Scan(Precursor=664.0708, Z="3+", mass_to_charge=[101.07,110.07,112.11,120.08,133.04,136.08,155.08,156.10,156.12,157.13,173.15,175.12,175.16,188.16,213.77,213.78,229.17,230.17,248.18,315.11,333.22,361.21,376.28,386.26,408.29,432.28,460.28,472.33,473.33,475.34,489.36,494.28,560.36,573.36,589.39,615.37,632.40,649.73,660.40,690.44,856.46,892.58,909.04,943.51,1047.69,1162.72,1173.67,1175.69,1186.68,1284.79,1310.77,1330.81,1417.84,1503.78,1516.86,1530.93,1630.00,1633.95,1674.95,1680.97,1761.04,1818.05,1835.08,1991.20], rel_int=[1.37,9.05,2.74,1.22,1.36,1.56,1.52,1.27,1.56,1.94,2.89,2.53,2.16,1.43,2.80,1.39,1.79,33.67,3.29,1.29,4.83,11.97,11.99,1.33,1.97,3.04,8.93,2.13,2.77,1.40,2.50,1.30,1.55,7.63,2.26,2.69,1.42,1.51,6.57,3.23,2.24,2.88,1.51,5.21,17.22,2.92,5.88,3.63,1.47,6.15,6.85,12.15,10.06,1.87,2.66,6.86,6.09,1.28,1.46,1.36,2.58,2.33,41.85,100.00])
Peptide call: [+229.1629]-MVLSPADK[+229.1629]TNVK[+229.1629] - 99%
Modifications: a TMT 6/10/11-plex tag on the N-terminus, a TMT 6/10/11-plex tag on K8 and a TMT 6/10/11-plex tag on K12 | Monoisotopic mass: 1989.1901 Da | Mass error: +0.2 ppm | Share of listed intensity explained: 39% | Bond coverage: 10 of 11 | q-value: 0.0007 | Protein match: Hemoglobin subunit alpha (HBA1, P69905) | Species: Homo sapiens | Measured neutral mass: 1989.191 Da | Order not shown by the fragments: P5-A6
Peak annotations: 376.28 y1, 475.34 y2, 589.39 y3, 690.44 y4, 1047.69 y5, 1162.72 y6, 1330.81 y8, 1417.84 y9, 1530.93 y10, 1630.00 y11, 361.21 b1, 460.28 b2, 573.36 b3, 660.40 b4, 943.51 b7, 333.22 a1, 432.28 a2, 632.40 a4, 230.17 whole tag

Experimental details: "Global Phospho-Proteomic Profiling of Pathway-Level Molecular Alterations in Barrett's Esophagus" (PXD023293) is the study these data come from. Derived from Homo sapiens. Pilot study mapping proteome and phosphoproteome changes in Barrett's esophagus lesions versus paired adjacent normal squamous tissue and biopsies from non-Barrett's patients. Two cohorts of ten biopsies each (discovery, deeply fractionated; validation, shallow) were TMT-multiplexed, with phosphopeptide enrichment. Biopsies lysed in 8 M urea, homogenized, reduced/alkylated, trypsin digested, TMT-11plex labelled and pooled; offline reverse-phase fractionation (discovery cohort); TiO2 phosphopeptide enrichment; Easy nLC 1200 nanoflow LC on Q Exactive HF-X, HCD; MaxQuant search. The sample: material: esophageal biopsy; multiplexed: Barrett's esophagus, paired adjacent normal and non-Barrett's control biopsies. The peptides come from proteins digested with trypsin. The instrument used was Q Exactive HF-X. Charge deconvolution was applied to those fragments whose charge was readable.